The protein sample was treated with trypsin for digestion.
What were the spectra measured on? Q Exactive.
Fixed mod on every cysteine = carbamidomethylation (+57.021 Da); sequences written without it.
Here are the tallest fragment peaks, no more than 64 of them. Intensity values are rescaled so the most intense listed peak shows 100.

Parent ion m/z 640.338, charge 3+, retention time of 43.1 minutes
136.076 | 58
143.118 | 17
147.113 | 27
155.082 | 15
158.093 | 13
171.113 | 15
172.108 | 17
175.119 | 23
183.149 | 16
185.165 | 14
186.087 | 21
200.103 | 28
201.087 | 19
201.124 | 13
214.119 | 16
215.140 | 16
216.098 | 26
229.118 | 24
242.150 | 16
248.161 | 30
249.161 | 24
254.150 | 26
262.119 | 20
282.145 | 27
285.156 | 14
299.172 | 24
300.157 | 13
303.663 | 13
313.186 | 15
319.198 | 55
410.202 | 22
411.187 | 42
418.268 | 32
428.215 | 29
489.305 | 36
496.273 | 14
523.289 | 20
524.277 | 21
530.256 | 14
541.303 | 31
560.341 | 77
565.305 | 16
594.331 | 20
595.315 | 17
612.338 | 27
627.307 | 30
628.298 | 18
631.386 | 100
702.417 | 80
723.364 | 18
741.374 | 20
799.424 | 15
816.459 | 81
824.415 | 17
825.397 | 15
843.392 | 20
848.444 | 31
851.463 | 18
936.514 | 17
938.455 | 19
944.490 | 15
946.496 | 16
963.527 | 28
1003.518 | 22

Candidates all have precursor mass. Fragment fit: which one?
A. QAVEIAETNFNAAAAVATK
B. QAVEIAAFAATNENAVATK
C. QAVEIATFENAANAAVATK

A. Totals of matched b and y ions: 15 for A, 10 for B and 12 for C.

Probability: 99%
Interpreted peaks: 143.118 [AV-CO internal], 147.113 [y1], 158.093 [NA-CO internal], 171.113 [AV internal], 172.108 [a2], 186.087 [NA internal], 200.103 [b2], 201.087 [AE internal], 201.124 [y4-NH3 2+], 214.119 [AAA internal], 216.098 [TN internal], 229.118 [VE internal], 242.150 [AAV internal], 248.161 [y2], 262.119 [NF internal], 282.145 [b3-NH3], 285.156 [AAAA internal], 299.172 [b3], 300.157 [AVE internal], 313.186 [AAAV internal], 319.198 [y3], 410.202 [b4-H2O], 411.187 [b4-NH3], 418.268 [y4], 428.215 [b4], 489.305 [y5], 523.289 [b5-H2O], 524.277 [b5-NH3], 541.303 [b5], 560.341 [y6], 594.331 [b6-H2O], 595.315 [b6-NH3], 612.338 [b6], 702.417 [y8], 723.364 [b7-H2O], 741.374 [b7], 816.459 [y9], 824.415 [b8-H2O], 825.397 [b8-NH3], 938.455 [b9-H2O], 946.496 [y10-NH3], 963.527 [y10]